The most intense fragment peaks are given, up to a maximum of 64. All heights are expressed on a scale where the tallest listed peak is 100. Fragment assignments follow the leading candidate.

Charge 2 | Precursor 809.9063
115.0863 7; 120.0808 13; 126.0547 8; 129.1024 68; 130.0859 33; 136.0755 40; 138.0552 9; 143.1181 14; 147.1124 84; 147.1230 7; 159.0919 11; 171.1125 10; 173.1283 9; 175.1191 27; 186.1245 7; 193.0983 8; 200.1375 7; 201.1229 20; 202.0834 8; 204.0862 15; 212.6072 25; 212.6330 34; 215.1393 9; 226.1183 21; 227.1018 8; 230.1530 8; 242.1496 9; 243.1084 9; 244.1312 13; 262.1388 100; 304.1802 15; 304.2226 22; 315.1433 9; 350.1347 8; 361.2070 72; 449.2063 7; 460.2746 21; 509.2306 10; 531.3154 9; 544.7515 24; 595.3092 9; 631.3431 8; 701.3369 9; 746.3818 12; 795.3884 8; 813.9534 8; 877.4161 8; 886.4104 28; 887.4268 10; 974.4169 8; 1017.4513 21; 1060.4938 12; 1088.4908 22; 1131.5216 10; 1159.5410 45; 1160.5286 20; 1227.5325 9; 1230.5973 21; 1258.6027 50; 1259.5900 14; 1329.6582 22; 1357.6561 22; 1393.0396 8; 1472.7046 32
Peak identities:
147.1124 → y1
262.1388 → y2
361.2070 → y3
460.2746 → y4
531.3154 → y5
701.3369 → b6
886.4104 → b9
1017.4513 → b10
509.2306 → b10²⁺
1088.4908 → b11
544.7515 → b11²⁺
1159.5410 → b12
1258.6027 → b13
1357.6561 → b14
1472.7046 → b15
129.1024 → y1-H2O
130.0859 → y1-NH3
244.1312 → y2-H2O
1060.4938 → a11
1230.5973 → a13
143.1181 → AV-CO internal
171.1125 → AV internal
242.1496 → QL internal
Potential peptides: {"RAAQLC[+58.0055]GAGMAAVVDK": "99%"}
Chemical formula: C66H115N21O22S2 | Error: +0.8 ppm | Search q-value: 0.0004 | Precursor neutral mass: 1617.798 Da

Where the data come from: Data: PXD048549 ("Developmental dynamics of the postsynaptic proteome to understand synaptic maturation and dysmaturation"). The study's record names Callithrix jacchus and Mus musculus. Proteins were cut into peptides with trypsin. For these measurements the instrument was Q Exactive HF-X and fragmentation was done by HCD.